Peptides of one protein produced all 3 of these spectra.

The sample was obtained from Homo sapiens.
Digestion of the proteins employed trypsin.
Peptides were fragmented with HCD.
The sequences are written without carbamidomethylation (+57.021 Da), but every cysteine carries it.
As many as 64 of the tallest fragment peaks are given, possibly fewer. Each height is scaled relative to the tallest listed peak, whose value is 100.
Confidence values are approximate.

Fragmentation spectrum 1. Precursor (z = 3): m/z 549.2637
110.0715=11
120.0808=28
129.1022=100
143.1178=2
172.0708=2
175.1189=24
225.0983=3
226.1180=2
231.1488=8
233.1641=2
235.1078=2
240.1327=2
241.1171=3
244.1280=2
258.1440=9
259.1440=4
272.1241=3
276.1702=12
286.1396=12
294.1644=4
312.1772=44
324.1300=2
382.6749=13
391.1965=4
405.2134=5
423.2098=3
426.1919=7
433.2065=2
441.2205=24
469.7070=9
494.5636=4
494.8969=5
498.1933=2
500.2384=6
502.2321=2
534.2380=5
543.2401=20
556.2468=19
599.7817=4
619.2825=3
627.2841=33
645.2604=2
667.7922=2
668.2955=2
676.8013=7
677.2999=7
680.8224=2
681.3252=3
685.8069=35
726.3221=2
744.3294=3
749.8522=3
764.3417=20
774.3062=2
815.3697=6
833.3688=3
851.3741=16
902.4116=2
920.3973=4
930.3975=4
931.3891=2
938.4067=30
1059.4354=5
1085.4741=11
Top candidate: FKN[+0.9840]GLFSSHADEHR - near certain
What each peak is: y2+ 312.1772, y12++ 685.8069, y5+ 627.2841, y8+ 938.4067, immonium F 120.0808, y3+ 441.2205, y1+ 175.1189, y9++ 543.2401, y6+ 764.3417, y4+ 556.2468, y7+ 851.3741, y6++ 382.6749, b2+ 276.1702, int. N[+0.9840]GL 286.1396, immonium H 110.0715, y9+ 1085.4741, y8++ 469.7070, y12-NH3++ 677.2999, y12-H2O++ 676.8013, y7++ 426.1919, y13+++ 500.2384, y9-H2O++ 534.2380, int. GLFS 405.2134, b3+ 391.1965, b2-NH3+ 259.1440, y10++ 599.7817, y2-H2O+ 294.1644, y8-H2O+ 920.3973, y11-H2O++ 619.2825, int. SH 225.0983, y7-H2O+ 833.3688, y3-H2O+ 423.2098, y13++ 749.8522, int. HAD 324.1300, b8-NH3++ 433.2065, int. FS 235.1078, int. KN[+0.9840] 244.1280

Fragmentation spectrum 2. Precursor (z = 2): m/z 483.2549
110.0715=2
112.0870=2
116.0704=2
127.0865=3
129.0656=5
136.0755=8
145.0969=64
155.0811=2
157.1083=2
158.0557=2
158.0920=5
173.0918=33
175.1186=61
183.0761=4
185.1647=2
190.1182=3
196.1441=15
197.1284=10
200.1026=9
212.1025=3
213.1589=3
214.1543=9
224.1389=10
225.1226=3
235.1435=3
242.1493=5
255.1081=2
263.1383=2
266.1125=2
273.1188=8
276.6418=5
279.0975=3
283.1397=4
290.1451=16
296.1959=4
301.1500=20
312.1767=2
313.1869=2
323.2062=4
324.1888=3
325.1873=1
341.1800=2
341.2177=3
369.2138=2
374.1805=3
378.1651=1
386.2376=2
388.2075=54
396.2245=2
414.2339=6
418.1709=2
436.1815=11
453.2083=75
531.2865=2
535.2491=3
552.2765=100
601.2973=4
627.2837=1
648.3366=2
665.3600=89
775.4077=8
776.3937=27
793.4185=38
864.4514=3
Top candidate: TAQLVYDR - near certain
What each peak is: y4+ 552.2765, y5+ 665.3600, y3+ 453.2083, a2+ 145.0969, y1+ 175.1186, y6-H2O++ 388.2075, y6+ 793.4185, b2+ 173.0918, y6-NH3+ 776.3937, b3+ 301.1500, y2+ 290.1451, y3-NH3+ 436.1815, int. AQ 200.1026, int. QL-CO 214.1543, immonium Y 136.0755, y6-H2O+ 775.4077, y2-NH3+ 273.1188, b4+ 414.2339, int. QL 242.1493, y1-NH3+ 158.0920, y4++ 276.6418, b3-H2O+ 283.1397, y7+ 864.4514, int. QLV 341.2177, y4-NH3+ 535.2491, int. VY-CO 235.1435, int. YD 279.0975, int. LV 213.1589, b4-H2O+ 396.2245, y5-NH3+ 648.3366, int. AQL 313.1869, int. LV-CO 185.1647, int. VY 263.1383, a4+ 386.2376, b2-H2O+ 155.0811, y1-H2O+ 157.1083, immonium R-NH3 112.0870, int. VYD 378.1651

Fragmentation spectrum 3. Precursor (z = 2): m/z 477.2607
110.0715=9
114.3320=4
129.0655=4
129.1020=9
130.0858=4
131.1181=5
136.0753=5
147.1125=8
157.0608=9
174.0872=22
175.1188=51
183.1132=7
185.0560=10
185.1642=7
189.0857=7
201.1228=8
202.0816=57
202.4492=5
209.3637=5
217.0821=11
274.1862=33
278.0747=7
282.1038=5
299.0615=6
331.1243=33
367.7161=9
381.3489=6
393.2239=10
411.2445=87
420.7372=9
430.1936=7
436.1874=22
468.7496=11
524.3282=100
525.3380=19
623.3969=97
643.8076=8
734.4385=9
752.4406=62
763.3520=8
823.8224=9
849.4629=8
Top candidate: NSQ[+0.9840]VLHVR - near certain
What each peak is: y4+ 524.3282, y5+ 623.3969, y3+ 411.2445, y6+ 752.4406, b2+ 202.0816, y1+ 175.1188, b3+ 331.1243, y2+ 274.1862, a2+ 174.0872, precursor-NH3++ 468.7496, int. SQ[+0.9840] 217.0821, b2-NH3+ 185.0560, immonium H 110.0715, b4+ 430.1936, int. SQ[+0.9840]-CO 189.0857

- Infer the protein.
  Ectonucleoside triphosphate diphosphohydrolase 7 (ENTPD7, Q9NQZ7).

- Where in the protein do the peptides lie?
  NSQVLHVR (367-374), FKNGLFSSHADEHR (459-472), TAQLVYDR (502-509).

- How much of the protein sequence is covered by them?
  5% of the protein: 30 of 604 residues.